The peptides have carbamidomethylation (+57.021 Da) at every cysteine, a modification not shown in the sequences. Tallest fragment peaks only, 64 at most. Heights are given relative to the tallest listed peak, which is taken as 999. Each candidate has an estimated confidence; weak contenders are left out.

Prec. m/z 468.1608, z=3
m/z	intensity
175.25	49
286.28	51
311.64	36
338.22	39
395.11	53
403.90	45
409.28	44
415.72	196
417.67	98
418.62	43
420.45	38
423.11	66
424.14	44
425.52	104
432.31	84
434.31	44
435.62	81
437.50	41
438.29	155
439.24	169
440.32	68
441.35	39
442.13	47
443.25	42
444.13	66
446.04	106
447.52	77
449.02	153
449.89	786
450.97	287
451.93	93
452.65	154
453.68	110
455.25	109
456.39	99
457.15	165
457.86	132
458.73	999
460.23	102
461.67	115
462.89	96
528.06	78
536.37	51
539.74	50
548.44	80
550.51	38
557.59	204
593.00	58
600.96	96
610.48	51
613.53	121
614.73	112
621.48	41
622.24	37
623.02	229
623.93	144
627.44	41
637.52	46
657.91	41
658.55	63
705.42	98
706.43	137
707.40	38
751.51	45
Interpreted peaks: 175.25 y1, 434.31 y6^2, 623.02 y9^2, 423.11 b4, 557.59 b9^2, 438.29 b5-98 or y3-18, 435.62 precursor-98^3
Interpretation: SAPS[Phospho]LT[Phospho]ETS[Phospho]NR
Certainty: 0.35
Alternative assignments: S[Phospho]APSLT[Phospho]ETS[Phospho]NR (0.25); SAPS[Phospho]LTET[Phospho]S[Phospho]NR (0.15); S[Phospho]APSLTET[Phospho]S[Phospho]NR (0.10)
Positional isomers that this scan does not fully resolve.
Observed mass: 1401.461 Da

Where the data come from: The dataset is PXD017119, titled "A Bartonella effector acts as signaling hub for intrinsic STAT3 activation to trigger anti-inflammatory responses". The material is from Mus musculus. Sample details: strain: JAWS II; extract: TiO2 phosphopeptide enrichment. MS/MS acquired on LTQ Orbitrap Elite. Fragment m/z values are accurate only to about 0.5.